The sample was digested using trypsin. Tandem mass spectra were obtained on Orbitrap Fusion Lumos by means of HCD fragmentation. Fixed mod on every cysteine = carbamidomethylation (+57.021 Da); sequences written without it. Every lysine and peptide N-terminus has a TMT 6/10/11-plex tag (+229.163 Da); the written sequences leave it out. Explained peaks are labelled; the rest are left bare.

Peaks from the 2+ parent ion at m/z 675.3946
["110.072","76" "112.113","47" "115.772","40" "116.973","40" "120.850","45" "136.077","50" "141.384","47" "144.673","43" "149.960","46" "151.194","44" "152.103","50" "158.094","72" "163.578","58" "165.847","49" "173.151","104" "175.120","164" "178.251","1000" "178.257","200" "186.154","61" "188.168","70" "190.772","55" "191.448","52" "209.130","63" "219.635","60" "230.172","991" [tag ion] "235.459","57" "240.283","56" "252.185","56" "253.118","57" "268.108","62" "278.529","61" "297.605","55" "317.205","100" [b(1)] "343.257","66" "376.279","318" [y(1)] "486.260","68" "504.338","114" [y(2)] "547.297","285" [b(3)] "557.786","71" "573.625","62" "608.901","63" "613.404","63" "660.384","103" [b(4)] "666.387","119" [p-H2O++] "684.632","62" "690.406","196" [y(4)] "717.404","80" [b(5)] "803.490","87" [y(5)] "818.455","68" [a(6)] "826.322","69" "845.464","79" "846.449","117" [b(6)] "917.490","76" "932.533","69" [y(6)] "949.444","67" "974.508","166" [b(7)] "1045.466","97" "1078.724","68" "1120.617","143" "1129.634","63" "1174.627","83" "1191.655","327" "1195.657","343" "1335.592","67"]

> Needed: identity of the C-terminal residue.
Residue: lysine (K).

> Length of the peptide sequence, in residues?
It contains 8 residues.

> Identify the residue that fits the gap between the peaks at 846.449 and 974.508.
They sit 128.059 apart, and that matches glutamine (Q) (residue mass 128.059).

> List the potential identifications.
STELGEQK
Match probability: 99%
Close rivals: none close

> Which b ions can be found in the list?
b1, b3, b4, b5, b6 and b7.

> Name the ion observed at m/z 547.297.
The annotation at m/z 547.297 is b(3), which stands for the first 3 residues (STE), charge 1+.